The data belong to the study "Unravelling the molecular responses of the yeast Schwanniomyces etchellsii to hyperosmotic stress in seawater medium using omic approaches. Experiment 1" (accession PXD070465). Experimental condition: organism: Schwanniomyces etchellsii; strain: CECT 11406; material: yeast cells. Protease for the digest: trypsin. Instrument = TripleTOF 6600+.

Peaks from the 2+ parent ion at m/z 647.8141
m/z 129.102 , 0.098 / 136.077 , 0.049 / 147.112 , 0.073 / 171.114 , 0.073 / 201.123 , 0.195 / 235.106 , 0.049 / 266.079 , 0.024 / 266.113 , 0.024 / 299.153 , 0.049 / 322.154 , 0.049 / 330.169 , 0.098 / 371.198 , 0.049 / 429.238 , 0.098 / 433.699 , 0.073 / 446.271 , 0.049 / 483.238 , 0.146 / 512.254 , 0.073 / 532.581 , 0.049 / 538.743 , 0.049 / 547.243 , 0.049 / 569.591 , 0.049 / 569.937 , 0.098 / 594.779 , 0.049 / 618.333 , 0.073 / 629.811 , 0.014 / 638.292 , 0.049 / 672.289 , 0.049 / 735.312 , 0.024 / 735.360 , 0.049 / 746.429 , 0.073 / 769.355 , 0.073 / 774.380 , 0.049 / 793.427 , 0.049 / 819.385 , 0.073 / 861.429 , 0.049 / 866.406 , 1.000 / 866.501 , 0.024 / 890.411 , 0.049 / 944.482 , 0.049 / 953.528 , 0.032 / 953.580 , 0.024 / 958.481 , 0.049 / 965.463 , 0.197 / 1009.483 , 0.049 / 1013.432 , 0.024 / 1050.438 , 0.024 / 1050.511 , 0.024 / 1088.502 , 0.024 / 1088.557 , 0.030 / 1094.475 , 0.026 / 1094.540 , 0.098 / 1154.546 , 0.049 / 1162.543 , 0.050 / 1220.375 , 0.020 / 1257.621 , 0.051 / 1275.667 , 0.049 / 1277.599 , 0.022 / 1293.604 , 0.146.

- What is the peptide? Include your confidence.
  SLEVPQEYSSR
Confidence: 85%

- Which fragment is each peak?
  y7 (866.406), y8 (965.463), b2 (201.123), y8(2+) (483.238), b4 (429.238), b3 (330.169), y7(2+) (433.699), y4 (512.254), y6 (769.355), immonium Y (136.077)

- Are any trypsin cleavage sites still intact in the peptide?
  Zero.

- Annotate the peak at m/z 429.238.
  m/z 429.238 is assigned as b4, that is, the first 4 residues (SLEV), charge 1+.

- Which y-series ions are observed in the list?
  y4, y6, y7 and y8.

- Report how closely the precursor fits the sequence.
  theoretical_mz=647.8173; error=-5.0 ppm.